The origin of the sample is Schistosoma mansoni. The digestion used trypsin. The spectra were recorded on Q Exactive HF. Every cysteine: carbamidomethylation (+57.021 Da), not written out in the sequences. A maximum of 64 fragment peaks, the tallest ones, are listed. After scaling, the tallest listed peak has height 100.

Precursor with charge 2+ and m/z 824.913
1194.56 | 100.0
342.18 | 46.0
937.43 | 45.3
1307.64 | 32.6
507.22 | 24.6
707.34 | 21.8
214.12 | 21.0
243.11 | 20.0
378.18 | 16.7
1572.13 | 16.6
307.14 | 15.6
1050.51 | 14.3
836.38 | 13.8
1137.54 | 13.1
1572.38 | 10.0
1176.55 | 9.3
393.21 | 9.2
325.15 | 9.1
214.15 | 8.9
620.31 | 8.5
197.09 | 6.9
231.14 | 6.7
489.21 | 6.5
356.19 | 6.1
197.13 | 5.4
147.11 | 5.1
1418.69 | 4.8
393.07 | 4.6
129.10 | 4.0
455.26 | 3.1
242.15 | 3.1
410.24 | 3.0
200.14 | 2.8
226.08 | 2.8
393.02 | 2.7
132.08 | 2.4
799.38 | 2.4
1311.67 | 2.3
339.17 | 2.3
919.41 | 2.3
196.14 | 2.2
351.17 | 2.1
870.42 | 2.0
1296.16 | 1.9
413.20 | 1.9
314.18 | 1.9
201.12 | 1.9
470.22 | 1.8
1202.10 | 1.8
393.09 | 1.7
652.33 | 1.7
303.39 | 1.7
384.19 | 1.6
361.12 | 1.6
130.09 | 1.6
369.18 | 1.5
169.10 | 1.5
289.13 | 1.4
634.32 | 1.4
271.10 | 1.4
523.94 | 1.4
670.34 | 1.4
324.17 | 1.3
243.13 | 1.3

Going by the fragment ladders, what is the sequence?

For the precursor at m/z 824.913 in charge state 2+, the neutral mass is 1647.811 Da.

y ladder, starting at 19.018 for water plus a proton, read from the C-terminus:
y1 147.11: +128.09 = K
y2 307.14: +160.03 = C(+57.02)
y3 378.18: +71.04 = A
y4 507.22: +129.04 = E
y5 620.31: +113.09 = L/I
y6 707.34: +87.03 = S
y7 836.38: +129.04 = E
y8 937.43: +101.05 = T
y9 1050.51: +113.08 = L/I
y10 1137.54: +87.03 = S
y11 1194.56: +57.02 = G
y12 1307.64: +113.08 = L/I
Between the last y ion and the whole peptide (MH+): 341.18 = residues left unassigned

In the b series, reading runs from the N-terminus and begins at a proton (1.007):
b2 214.12: +213.11 = a gap (could be G + R, or N + V, in either order)
b3 342.18: +128.06 = Q
b4 455.26: +113.08 = L/I

Reading, N- to C-terminus: {213.11}QLGSLTESLEACK (unresolved stretches are given as masses). L stands for leucine or isoleucine, which have the same mass.

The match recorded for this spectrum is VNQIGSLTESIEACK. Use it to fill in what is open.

VN accounts for the 213.11 gap (calc. 213.111).
Peptide mass: 1647.814 Da (calculated).

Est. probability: 99%
Explained peaks:
y1 147.11
y2 307.14
y3 378.18
y4 507.22
y5 620.31
y6 707.34
y7 836.38
y8 937.43
y9 1050.51
y10 1137.54
y11 1194.56
y12 1307.64
b2 214.12
b3 342.18
b4 455.26
y1-H2O 129.10
y1-NH3 130.09
y2-H2O 289.13
y4-H2O 489.21
y8-H2O 919.41
y11-H2O 1176.55
b2-NH3 197.09
b3-H2O 324.17
b3-NH3 325.15
a3 314.18
int SL 201.12
int QI-CO 214.15
int QI 242.15
int NQ 243.11
int IE 243.13
int NQI 356.19
int EAC 361.12